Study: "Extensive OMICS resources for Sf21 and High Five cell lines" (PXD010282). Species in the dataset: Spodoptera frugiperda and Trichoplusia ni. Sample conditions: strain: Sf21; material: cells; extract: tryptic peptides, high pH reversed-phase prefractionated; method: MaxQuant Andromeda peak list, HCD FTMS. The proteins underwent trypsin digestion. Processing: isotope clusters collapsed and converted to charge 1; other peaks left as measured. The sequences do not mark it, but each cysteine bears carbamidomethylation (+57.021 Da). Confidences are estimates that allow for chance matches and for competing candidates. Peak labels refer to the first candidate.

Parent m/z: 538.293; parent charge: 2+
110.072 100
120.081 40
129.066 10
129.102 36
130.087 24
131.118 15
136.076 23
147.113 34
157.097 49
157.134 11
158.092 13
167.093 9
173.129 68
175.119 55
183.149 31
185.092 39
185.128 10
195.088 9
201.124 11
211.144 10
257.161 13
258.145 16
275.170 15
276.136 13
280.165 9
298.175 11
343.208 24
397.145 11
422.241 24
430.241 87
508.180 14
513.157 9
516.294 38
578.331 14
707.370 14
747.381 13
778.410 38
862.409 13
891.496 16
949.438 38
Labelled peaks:
* 120.081 = imm(F)
* 129.102 = y1-H2O
* 130.087 = y1-NH3
* 147.113 = y1
* 157.097 = a2
* 185.092 = b2
* 257.161 = y2-H2O
* 258.145 = y2-NH3
* 275.170 = y2
* 280.165 = b3-H2O
* 298.175 = b3
* 422.241 = y3
* 578.331 = y5
* 707.370 = y6
* 778.410 = y7
* 891.496 = y8
Proposed peptide: SPIAEGVFQK - 99%
Modifications: none
Monoisotopic mass: 1074.5710 Da
Share of listed intensity explained: 38%
Bonds covered: 7 of 9
Precursor neutral mass: 1074.571 Da